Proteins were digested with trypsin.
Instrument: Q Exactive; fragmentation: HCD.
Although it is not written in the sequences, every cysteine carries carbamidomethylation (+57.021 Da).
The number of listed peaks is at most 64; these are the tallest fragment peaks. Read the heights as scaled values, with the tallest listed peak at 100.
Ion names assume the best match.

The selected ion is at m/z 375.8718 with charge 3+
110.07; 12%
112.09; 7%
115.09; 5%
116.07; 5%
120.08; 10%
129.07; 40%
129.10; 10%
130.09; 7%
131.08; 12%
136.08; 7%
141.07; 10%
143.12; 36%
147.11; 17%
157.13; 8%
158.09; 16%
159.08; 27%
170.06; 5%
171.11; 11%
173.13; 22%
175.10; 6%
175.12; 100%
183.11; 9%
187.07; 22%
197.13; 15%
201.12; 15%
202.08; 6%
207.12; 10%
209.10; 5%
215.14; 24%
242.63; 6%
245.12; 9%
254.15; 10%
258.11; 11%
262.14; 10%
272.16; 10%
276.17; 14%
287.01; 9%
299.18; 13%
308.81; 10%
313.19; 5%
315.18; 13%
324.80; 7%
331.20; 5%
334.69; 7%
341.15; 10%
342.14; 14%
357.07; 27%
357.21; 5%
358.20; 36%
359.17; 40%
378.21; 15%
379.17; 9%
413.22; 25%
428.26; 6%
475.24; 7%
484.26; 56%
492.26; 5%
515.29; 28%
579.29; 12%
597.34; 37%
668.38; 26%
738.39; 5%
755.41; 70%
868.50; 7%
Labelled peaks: y1 +R = 175.12, y2 +T = 276.17, y3 +H = 413.22, y3++ = 207.12, y4 +A = 484.26, y4++ = 242.63, y5 +L = 597.34, y5++ = 299.18, y6 +A = 668.38, y6++ = 334.69, y7 +S = 755.41, y7++ = 378.21, y8 +I = 868.50, b2 +AG = 129.07, b3 +E = 258.11, y1-NH3 = 158.09, y7-NH3 = 738.39, int SA-CO = 131.08, int SA-H2O = 141.07, int SA = 159.08, int IS-CO = 173.13, int IS-H2O = 183.11, int GE = 187.07, int IS = 201.12, int AH = 209.10, int ISA-H2O = 254.15, int ISA = 272.16, H immonium = 110.07, R-NH3 immonium = 112.09
Shortlist:
  AGEISALAHTR - confident, 99%
Mods: none | Calculated monoisotopic mass: 1124.5938 Da | Backbone bonds with an ion: 9 of 10